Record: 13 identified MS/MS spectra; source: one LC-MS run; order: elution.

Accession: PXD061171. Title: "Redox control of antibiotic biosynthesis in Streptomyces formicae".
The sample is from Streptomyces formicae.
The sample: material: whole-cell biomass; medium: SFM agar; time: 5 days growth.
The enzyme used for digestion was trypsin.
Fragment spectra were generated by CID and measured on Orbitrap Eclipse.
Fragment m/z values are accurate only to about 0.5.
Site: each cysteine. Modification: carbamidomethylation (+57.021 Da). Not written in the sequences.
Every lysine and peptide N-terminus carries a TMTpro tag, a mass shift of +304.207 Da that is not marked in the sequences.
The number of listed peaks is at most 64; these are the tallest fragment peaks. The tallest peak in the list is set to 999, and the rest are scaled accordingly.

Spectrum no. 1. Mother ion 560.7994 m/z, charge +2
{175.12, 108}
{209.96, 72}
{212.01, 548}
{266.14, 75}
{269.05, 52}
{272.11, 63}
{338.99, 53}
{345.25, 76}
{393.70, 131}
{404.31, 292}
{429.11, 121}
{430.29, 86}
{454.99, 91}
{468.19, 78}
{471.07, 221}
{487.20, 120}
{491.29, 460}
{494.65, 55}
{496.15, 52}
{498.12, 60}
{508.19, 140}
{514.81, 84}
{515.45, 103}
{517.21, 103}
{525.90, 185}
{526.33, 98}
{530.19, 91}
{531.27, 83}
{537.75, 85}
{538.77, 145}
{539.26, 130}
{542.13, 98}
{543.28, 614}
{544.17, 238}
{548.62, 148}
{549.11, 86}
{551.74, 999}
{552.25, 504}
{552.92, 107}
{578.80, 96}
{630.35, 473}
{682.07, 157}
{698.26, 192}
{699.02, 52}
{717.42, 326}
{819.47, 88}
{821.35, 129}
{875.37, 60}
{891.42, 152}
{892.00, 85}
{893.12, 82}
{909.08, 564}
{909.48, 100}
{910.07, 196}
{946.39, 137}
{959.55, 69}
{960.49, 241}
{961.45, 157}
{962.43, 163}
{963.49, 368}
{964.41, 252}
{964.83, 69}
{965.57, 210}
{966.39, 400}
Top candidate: GEPESAAR
P(correct): 95%
Alternatives: none close
Modifications: only the fixed ones | Chemical formula: C40[13C]7H78N12[15N]2O17 | Explained intensity: 24% | Organism: Streptomyces formicae | Precursor neutral mass: 1119.584 Da
Identified fragments:
| m/z | ion |
|---|---|
| 175.12 | y1 |
| 404.31 | y4 |
| 630.35 | y6 |
| 491.29 | b2 |
| 717.42 | b4 |
| 875.37 | b6 |
| 946.39 | b7 |
| 551.74 | parent-H2O^2 |

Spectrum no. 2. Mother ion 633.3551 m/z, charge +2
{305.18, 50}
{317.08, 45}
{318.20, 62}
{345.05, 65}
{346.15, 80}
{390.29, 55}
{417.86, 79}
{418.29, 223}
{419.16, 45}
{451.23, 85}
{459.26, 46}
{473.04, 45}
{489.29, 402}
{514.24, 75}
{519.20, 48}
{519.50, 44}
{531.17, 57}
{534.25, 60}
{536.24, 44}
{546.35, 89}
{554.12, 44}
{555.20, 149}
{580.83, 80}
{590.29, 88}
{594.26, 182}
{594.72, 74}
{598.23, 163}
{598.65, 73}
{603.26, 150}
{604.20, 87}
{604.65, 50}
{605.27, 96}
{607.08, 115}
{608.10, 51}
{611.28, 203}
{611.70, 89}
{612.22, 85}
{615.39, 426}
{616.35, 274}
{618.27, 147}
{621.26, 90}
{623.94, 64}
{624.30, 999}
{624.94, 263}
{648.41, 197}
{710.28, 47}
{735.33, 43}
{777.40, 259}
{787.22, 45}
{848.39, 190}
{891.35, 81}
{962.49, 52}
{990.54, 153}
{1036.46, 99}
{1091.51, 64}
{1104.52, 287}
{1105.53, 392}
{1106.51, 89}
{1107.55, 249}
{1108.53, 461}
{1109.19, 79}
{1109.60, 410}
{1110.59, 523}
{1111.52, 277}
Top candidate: LTEEGGVTR
P(correct): 99%
Alternatives: none close
Modifications: only the fixed ones | Chemical formula: C47[13C]7H93N13[15N]2O19 | Explained intensity: 29% | Organism: Streptomyces formicae | Precursor neutral mass: 1264.696 Da
Identified fragments:
| m/z | ion |
|---|---|
| 489.29 | y5 |
| 618.27 | y6 |
| 848.39 | y8 |
| 418.29 | b1 |
| 519.20 | b2 |
| 648.41 | b3 |
| 777.40 | b4 |
| 891.35 | b6 |
| 990.54 | b7 |
| 1091.51 | b8 |
| 390.29 | a1 |
| 624.30 | parent-H2O^2 |
| 419.16 | b1 isotope |

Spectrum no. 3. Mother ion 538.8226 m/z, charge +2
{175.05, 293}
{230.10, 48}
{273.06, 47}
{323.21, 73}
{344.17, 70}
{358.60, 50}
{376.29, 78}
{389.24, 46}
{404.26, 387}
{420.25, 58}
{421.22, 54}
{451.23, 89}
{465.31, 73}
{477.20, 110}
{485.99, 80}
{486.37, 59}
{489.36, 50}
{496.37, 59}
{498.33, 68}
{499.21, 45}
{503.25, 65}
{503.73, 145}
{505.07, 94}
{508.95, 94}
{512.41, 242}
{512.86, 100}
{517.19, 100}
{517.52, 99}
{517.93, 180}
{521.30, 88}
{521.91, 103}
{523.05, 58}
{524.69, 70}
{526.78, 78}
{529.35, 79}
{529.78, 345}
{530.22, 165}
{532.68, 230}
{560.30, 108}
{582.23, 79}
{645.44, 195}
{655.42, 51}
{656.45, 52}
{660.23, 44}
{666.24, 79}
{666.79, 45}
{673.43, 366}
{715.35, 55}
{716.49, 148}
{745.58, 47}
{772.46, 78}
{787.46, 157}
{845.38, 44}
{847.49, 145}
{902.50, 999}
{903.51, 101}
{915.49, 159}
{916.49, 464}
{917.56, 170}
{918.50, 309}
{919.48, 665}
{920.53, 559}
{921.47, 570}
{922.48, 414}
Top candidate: VLGAAADR
P(correct): 90%
Alternatives: none close
Modifications: only the fixed ones | Chemical formula: C40[13C]7H82N12[15N]2O14 | Explained intensity: 35% | Precursor neutral mass: 1075.631 Da
Identified fragments:
| m/z | ion |
|---|---|
| 175.05 | y1 |
| 503.25 | y5 |
| 560.30 | y6 |
| 673.43 | y7 |
| 404.26 | b1 |
| 517.52 | b2 |
| 645.44 | b4 |
| 716.49 | b5 |
| 787.46 | b6 |
| 902.50 | b7 |
| 273.06 | y2-NH3 |
| 344.17 | y3-NH3 |
| 655.42 | y7-H2O |
| 376.29 | a1 |
| 489.36 | a2 |
| 529.78 | parent-H2O^2 |
| 903.51 | b7 isotope |

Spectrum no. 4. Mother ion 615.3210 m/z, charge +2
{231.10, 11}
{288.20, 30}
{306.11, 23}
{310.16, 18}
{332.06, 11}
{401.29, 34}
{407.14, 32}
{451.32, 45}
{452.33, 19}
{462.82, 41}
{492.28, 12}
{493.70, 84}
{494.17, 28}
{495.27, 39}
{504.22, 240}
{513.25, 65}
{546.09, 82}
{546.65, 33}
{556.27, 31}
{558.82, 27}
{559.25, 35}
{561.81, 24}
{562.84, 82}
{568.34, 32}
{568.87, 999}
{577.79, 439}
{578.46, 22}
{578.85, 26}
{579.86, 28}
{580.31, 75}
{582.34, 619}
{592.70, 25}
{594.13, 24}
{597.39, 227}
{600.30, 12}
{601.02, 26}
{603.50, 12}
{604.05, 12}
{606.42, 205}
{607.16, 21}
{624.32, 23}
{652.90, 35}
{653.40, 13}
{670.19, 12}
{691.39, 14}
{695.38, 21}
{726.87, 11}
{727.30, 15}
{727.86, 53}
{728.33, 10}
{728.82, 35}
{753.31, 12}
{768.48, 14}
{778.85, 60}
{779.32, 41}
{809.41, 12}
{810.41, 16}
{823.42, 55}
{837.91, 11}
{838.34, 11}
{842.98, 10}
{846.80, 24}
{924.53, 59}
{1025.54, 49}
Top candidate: TAFAGATTEG
P(correct): 90%
Alternatives: none close
Modifications: only the fixed ones | Chemical formula: C47[13C]7H85N11[15N]2O19 | Explained intensity: 7% | Organism: Streptomyces formicae | Precursor neutral mass: 1228.627 Da
Identified fragments:
| m/z | ion |
|---|---|
| 306.11 | y3 |
| 407.14 | y4 |
| 624.32 | b3 |
| 695.38 | b4 |
| 823.42 | b6 |
| 924.53 | b7 |
| 1025.54 | b8 |
| 288.20 | y3-H2O |

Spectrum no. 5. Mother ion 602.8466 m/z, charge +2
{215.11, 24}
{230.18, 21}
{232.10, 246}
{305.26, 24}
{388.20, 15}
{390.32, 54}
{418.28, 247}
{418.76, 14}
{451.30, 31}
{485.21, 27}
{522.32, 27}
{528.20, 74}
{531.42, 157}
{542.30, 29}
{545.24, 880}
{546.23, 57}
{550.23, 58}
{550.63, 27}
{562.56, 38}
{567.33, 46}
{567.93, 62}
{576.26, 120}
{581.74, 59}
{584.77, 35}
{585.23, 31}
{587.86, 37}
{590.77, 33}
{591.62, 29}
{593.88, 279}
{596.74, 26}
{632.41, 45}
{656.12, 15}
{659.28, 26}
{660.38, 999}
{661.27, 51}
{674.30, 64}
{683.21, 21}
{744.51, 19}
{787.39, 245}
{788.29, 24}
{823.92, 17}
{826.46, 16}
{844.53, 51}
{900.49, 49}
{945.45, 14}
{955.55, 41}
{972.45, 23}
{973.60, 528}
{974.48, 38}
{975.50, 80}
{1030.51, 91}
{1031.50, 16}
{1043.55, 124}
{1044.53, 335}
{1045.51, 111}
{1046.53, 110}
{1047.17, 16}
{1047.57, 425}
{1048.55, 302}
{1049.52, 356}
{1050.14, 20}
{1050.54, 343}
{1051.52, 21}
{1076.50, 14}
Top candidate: LIEPSEGR
P(correct): 99%
Alternatives: none close
Modifications: only the fixed ones | Chemical formula: C46[13C]7H90N12[15N]2O17 | Explained intensity: 57% | Organism: Streptomyces formicae | Precursor neutral mass: 1203.679 Da
Identified fragments:
| m/z | ion |
|---|---|
| 232.10 | y2 |
| 545.24 | y5 |
| 674.30 | y6 |
| 787.39 | y7 |
| 418.28 | b1 |
| 531.42 | b2 |
| 660.38 | b3 |
| 844.53 | b5 |
| 973.60 | b6 |
| 1030.51 | b7 |
| 215.11 | y2-NH3 |
| 528.20 | y5-NH3 |
| 826.46 | b5-H2O |
| 955.55 | b6-H2O |
| 390.32 | a1 |
| 632.41 | a3 |
| 593.88 | parent-H2O^2 |
| 546.23 | y5 isotope |
| 661.27 | b3 isotope |
| 788.29 | y7 isotope |
| 974.48 | b6 isotope |
| 1031.50 | b7 isotope |

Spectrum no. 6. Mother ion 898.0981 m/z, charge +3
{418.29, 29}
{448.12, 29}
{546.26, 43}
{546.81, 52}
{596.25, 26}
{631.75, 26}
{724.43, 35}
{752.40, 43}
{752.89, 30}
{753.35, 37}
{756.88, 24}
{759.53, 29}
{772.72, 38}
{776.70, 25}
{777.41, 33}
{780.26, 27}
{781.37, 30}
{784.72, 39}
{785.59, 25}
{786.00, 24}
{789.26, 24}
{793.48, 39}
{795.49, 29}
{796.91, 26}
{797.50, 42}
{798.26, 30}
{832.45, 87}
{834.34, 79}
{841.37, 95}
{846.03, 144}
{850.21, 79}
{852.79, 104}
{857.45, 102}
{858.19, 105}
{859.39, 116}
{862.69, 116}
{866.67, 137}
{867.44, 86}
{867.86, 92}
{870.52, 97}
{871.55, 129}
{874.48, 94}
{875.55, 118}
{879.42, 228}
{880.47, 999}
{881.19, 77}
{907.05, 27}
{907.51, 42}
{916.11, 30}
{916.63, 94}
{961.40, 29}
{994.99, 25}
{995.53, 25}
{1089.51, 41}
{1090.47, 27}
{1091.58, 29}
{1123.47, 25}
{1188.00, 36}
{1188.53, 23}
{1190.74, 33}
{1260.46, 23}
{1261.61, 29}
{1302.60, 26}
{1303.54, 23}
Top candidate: LPDDAQM(ox)VAEGGVQQEQQEGSR
P(correct): 90%
Alternatives: none close
Modifications: oxidation on M7 | Chemical formula: C103[13C]7H179N31[15N]2O43S | Explained intensity: 13% | Organism: Streptomyces formicae | Precursor neutral mass: 2691.272 Da
Identified fragments:
| m/z | ion |
|---|---|
| 448.12 | y4 |
| 961.40 | y8 |
| 1188.53 | y10 |
| 1302.60 | y12 |
| 418.29 | b1 |
| 1091.58 | b7 |
| 1190.74 | b8 |
| 1261.61 | b9 |
| 724.43 | b11^2 |
| 752.89 | b12^2 |
| 866.67 | b14^2 |
| 994.99 | b16^2 |
| 857.45 | b14-H2O^2 |
| 1303.54 | y12 isotope |

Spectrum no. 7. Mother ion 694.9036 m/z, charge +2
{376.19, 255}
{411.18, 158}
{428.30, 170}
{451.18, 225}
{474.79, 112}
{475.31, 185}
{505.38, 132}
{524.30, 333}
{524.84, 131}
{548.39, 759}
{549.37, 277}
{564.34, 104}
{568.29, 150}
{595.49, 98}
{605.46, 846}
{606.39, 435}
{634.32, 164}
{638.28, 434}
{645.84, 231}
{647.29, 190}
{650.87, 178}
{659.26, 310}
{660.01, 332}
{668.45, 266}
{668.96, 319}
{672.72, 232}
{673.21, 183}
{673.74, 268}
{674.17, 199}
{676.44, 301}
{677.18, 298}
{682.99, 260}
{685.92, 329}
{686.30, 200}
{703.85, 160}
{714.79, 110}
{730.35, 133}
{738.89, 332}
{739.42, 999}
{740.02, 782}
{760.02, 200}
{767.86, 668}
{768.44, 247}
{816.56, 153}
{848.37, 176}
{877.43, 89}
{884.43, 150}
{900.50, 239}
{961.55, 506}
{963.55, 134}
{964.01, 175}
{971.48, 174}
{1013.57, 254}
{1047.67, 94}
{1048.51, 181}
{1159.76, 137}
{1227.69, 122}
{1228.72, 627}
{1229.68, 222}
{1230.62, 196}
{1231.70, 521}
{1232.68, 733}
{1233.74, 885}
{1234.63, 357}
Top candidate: AICAQLPGVR
P(correct): 99%
Alternatives: none close
Modifications: only the fixed ones | Chemical formula: C54[13C]7H106N16[15N]2O16S | Explained intensity: 8% | Organism: Streptomyces formicae | Precursor neutral mass: 1387.793 Da
Identified fragments:
| m/z | ion |
|---|---|
| 668.96 | y6 |
| 740.02 | y7 |
| 685.92 | parent-H2O^2 |

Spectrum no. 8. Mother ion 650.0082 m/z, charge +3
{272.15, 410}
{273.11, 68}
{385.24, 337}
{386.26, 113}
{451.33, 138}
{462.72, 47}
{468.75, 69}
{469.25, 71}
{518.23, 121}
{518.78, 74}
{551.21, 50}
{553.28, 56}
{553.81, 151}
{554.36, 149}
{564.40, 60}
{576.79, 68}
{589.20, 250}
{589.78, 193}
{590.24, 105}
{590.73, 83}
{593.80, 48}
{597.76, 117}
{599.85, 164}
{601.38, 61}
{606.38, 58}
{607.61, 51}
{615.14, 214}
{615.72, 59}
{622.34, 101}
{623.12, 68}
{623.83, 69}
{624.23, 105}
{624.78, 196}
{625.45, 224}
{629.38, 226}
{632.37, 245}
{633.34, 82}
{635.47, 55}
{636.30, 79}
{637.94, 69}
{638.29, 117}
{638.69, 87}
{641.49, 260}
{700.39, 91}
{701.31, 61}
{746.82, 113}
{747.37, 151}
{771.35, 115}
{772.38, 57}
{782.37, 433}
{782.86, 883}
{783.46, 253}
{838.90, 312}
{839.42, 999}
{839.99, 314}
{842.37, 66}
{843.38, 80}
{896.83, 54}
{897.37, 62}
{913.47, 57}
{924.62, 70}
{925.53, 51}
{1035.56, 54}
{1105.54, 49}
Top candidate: TCLAEGVAAADEALPR
P(correct): 90%
Alternatives: none close
Modifications: only the fixed ones | Chemical formula: C76[13C]7H139N21[15N]2O28S | Explained intensity: 43% | Organism: Streptomyces formicae | Precursor neutral mass: 1947.003 Da
Identified fragments:
| m/z | ion |
|---|---|
| 272.15 | y2 |
| 385.24 | y3 |
| 700.39 | y6 |
| 771.35 | y7 |
| 842.37 | y8 |
| 913.47 | y9 |
| 599.85 | y12^2 |
| 635.47 | y13^2 |
| 1035.56 | b7 |
| 553.81 | b8^2 |
| 589.20 | b9^2 |
| 624.78 | b10^2 |
| 747.37 | b12^2 |
| 782.86 | b13^2 |
| 839.42 | b14^2 |
| 386.26 | y3 isotope |
| 772.38 | y7 isotope |

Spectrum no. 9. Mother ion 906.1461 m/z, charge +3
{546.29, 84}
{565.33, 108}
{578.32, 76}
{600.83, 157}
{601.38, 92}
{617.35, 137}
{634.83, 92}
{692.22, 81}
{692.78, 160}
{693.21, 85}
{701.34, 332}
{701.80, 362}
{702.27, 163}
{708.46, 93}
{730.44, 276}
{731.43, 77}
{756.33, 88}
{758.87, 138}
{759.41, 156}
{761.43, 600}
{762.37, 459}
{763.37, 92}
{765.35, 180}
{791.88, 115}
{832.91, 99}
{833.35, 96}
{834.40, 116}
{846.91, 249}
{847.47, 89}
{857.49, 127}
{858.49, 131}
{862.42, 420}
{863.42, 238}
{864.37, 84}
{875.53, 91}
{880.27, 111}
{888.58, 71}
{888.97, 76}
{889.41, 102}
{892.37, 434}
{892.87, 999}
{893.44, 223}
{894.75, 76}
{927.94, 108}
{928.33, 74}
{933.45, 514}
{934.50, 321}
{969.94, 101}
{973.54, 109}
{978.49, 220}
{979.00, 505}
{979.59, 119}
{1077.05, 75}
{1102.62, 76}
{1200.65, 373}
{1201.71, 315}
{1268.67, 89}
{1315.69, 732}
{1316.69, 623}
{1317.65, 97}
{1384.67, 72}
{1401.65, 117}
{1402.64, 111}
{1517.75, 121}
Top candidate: LQAIGADQVDPGTNVATPVFDGAR
P(correct): 90%
Alternatives: none close
Modifications: only the fixed ones | Chemical formula: C112[13C]7H191N31[15N]2O39 | Explained intensity: 57% | Organism: Streptomyces formicae | Precursor neutral mass: 2715.416 Da
Identified fragments:
| m/z | ion |
|---|---|
| 565.33 | y5 |
| 761.43 | y7 |
| 862.42 | y8 |
| 933.45 | y9 |
| 1401.65 | y14 |
| 701.80 | y14^2 |
| 758.87 | y15^2 |
| 546.29 | b2 |
| 617.35 | b3 |
| 730.44 | b4 |
| 858.49 | b6 |
| 973.54 | b7 |
| 1200.65 | b9 |
| 1315.69 | b10 |
| 892.87 | b15^2 |
| 927.94 | b16^2 |
| 979.00 | b17^2 |
| 731.43 | b4 isotope |
| 863.42 | y8 isotope |
| 934.50 | y9 isotope |
| 1201.71 | b9 isotope |
| 1316.69 | b10 isotope |
| 1402.64 | y14 isotope |

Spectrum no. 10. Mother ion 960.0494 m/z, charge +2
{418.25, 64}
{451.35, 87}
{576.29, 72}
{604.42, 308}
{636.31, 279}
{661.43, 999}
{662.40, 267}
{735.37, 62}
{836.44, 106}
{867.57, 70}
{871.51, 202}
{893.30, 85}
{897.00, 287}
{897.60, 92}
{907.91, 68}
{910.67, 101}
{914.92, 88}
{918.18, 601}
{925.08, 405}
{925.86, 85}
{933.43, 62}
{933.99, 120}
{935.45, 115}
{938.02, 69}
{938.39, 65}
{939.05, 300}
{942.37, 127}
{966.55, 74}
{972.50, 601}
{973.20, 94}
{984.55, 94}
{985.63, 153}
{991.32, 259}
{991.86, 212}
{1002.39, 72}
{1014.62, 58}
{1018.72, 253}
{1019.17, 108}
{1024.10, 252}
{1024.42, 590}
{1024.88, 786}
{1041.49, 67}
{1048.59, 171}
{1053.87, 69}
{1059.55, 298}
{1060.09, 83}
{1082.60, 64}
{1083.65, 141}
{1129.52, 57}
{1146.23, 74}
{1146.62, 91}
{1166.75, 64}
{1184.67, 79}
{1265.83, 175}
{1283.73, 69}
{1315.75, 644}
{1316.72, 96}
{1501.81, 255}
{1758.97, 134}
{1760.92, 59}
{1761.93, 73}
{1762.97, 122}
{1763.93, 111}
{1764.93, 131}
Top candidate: LGEPAVIVTVPGSGYR
P(correct): 90%
Alternatives: none close
Modifications: only the fixed ones | Chemical formula: C81[13C]7H144N20[15N]2O25 | Explained intensity: 26% | Organism: Streptomyces formicae | Precursor neutral mass: 1918.084 Da
Identified fragments:
| m/z | ion |
|---|---|
| 636.31 | y6 |
| 735.37 | y7 |
| 836.44 | y8 |
| 935.45 | y9 |
| 1048.59 | y10 |
| 1315.75 | y13 |
| 1501.81 | y15 |
| 418.25 | b1 |
| 604.42 | b3 |
| 871.51 | b6 |
| 984.55 | b7 |
| 1083.65 | b8 |
| 1184.67 | b9 |
| 1283.73 | b10 |
| 1129.52 | y11-H2O |
| 966.55 | b7-H2O |
| 1166.75 | b9-H2O |
| 1265.83 | b10-H2O |
| 576.29 | a3 |
| 1316.72 | y13 isotope |

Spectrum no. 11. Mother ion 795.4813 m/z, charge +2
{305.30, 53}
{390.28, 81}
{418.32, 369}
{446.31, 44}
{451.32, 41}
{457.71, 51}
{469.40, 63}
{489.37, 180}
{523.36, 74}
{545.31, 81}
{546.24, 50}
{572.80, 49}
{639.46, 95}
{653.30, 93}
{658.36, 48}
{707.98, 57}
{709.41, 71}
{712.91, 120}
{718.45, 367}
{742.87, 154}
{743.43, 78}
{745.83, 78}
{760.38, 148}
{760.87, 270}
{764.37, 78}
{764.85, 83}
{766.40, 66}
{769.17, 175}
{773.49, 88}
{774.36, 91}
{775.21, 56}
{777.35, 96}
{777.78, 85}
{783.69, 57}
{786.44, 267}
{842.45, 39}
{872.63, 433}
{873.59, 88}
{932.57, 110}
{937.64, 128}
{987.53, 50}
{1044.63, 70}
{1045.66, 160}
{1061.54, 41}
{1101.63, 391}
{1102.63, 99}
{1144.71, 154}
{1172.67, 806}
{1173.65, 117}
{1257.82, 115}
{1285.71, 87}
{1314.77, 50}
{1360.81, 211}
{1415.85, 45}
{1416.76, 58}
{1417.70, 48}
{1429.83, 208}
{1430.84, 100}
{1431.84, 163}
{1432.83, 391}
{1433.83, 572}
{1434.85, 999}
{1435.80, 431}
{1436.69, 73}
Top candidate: LAGGDTLIVIGTR
P(correct): 99%
Alternatives: none close
Modifications: only the fixed ones | Chemical formula: C64[13C]7H125N17[15N]2O21 | Explained intensity: 41% | Organism: Streptomyces formicae | Precursor neutral mass: 1588.948 Da
Identified fragments:
| m/z | ion |
|---|---|
| 446.31 | y4 |
| 545.31 | y5 |
| 658.36 | y6 |
| 872.63 | y8 |
| 987.53 | y9 |
| 1044.63 | y10 |
| 1101.63 | y11 |
| 1172.67 | y12 |
| 418.32 | b1 |
| 489.37 | b2 |
| 718.45 | b5 |
| 932.57 | b7 |
| 1045.66 | b8 |
| 1144.71 | b9 |
| 1257.82 | b10 |
| 1314.77 | b11 |
| 1415.85 | b12 |
| 390.28 | a1 |
| 786.44 | parent-H2O^2 |
| 873.59 | y8 isotope |
| 1102.63 | y11 isotope |
| 1173.65 | y12 isotope |

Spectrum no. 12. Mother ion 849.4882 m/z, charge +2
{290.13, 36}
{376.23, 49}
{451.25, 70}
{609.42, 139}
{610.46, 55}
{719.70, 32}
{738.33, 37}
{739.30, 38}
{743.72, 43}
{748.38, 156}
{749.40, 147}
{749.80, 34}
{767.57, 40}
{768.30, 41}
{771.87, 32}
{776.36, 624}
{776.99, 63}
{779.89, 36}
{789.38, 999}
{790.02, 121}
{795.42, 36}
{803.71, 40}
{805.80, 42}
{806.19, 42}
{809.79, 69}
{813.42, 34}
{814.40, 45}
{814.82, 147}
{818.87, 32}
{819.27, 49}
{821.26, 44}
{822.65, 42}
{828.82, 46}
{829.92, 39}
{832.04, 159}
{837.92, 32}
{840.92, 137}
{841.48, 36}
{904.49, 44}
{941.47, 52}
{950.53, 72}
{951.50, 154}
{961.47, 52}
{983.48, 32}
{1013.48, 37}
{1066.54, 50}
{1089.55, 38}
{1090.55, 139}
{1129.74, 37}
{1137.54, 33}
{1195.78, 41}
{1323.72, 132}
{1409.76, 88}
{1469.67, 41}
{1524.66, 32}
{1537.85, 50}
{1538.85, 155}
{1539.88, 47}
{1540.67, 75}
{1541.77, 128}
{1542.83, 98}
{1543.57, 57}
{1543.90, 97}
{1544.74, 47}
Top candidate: AWADVLEGTK
P(correct): 90%
Alternatives: none close
Modifications: only the fixed ones | Chemical formula: C65[13C]14H126N14[15N]4O22 | Explained intensity: 11% | Organism: Streptomyces formicae | Precursor neutral mass: 1696.962 Da
Identified fragments:
| m/z | ion |
|---|---|
| 451.25 | y1 |
| 609.42 | y3 |
| 738.33 | y4 |
| 950.53 | y6 |
| 376.23 | b1 |
| 748.38 | b4 |
| 1089.55 | b7 |
| 610.46 | y3 isotope |

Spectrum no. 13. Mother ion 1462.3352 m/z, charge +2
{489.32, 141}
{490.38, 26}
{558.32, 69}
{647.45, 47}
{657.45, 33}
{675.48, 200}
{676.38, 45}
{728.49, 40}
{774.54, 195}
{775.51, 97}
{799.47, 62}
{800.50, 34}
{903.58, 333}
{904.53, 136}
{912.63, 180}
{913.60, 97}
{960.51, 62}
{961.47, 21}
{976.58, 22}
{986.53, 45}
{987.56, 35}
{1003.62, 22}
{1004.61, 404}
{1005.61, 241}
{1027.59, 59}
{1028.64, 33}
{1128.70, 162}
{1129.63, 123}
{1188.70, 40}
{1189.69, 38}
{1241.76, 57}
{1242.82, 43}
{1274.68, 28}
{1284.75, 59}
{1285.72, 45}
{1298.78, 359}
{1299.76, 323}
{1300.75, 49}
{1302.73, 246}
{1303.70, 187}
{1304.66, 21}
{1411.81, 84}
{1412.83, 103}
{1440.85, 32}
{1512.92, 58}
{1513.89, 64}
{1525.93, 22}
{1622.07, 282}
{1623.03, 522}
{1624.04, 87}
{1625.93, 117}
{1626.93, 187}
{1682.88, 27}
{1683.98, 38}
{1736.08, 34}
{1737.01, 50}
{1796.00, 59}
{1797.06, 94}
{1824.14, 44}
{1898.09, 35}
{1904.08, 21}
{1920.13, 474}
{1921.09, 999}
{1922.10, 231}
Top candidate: AIWVETPSNPLLGITDIAAVAQIAR
P(correct): 99%
Alternatives: none close
Modifications: only the fixed ones | Chemical formula: C127[13C]7H220N32[15N]2O38 | Explained intensity: 67% | Organism: Streptomyces formicae | Precursor neutral mass: 2922.656 Da
Identified fragments:
| m/z | ion |
|---|---|
| 558.32 | y5 |
| 728.49 | y7 |
| 799.47 | y8 |
| 912.63 | y9 |
| 1027.59 | y10 |
| 1128.70 | y11 |
| 1241.76 | y12 |
| 1298.78 | y13 |
| 1411.81 | y14 |
| 1622.07 | y16 |
| 1736.08 | y17 |
| 1920.13 | y19 |
| 960.51 | y19^2 |
| 489.32 | b2 |
| 675.48 | b3 |
| 774.54 | b4 |
| 903.58 | b5 |
| 1004.61 | b6 |
| 1188.70 | b8 |
| 1302.73 | b9 |
| 1512.92 | b11 |
| 1625.93 | b12 |
| 1682.88 | b13 |
| 1796.00 | b14 |
| 986.53 | b6-H2O |
| 1284.75 | b9-H2O |
| 647.45 | a3 |
| 976.58 | a6 |
| 490.38 | b2 isotope |
| 676.38 | b3 isotope |
| 775.51 | b4 isotope |
| 800.50 | y8 isotope |
| 904.53 | b5 isotope |
| 913.60 | y9 isotope |
| 1005.61 | b6 isotope |
| 1028.64 | y10 isotope |
| 1129.63 | y11 isotope |
| 1189.69 | b8 isotope |
| 1242.82 | y12 isotope |
| 1299.76 | y13 isotope |
| 1303.70 | b9 isotope |
| 1513.89 | b11 isotope |